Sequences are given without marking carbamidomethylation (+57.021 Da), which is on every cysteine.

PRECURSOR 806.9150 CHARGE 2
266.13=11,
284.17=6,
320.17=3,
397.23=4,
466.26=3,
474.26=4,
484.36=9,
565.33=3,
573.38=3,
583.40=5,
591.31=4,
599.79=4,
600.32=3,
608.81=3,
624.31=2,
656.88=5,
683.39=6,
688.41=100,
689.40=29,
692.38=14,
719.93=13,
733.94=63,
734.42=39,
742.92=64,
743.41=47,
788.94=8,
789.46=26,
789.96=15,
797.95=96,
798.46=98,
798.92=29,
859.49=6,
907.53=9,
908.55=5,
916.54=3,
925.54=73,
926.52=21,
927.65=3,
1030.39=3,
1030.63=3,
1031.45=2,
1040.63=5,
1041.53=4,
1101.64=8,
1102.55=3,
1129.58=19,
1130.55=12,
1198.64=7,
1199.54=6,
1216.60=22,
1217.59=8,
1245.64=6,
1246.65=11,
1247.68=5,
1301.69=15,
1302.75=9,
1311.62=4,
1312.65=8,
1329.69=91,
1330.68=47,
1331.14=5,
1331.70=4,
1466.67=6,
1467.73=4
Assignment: MVSRVDGNGNVSIHK - secure, 99%
Molecular formula: C66H113N23O22S
Theoretical neutral mass: 1611.8151 Da
Mass error: +0.2 ppm
Share of listed intensity explained: 62%
Cleavages seen: 10 of 14
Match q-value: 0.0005
Precursor neutral mass: 1611.815 Da
Stretches of unproven order: M1-R4, G7-N8
Assigned peaks: 688.41 -> b6+ | 797.95 -> prec-H2O++ | 1329.69 -> b13+ | 925.54 -> y9+ | 733.94 -> b14++ | 1330.68 -> b13+ isotope | 689.40 -> b6+ isotope | 1216.60 -> b12+ | 926.52 -> y9+ isotope | 1129.58 -> b11+ | 1301.69 -> a13+ | 1130.55 -> b11+ isotope | 266.13 -> y2-H2O+ | 484.36 -> y4+ | 907.53 -> y9-H2O+ | 1217.59 -> b12+ isotope | 1101.64 -> a11+ | 1312.65 -> b13-NH3+ | 1198.64 -> b12-H2O+ | 284.17 -> y2+ | 859.49 -> b8+ | 1466.67 -> b14+ | 583.40 -> y5+ | 1040.63 -> y10+ | 474.26 -> b4+ | 1467.73 -> b14+ isotope | 397.23 -> y3+ | 1041.53 -> y10+ isotope | 1311.62 -> b13-H2O+ | 608.81 -> b12++ | 573.38 -> b5+ | 1030.39 -> b10+ | 466.26 -> y4-H2O+ | 916.54 -> b9+

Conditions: The biological material was derived from Acidithiobacillus caldus. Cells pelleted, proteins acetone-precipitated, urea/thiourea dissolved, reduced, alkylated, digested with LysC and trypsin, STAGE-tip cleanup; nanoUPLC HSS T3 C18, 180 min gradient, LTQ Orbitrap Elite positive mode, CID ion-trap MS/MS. Experimental condition: material: planktonic cells. Cleaved with trypsin. Source instrument: LTQ Orbitrap Elite. The fragment scans are low resolution (about ±0.5 m/z).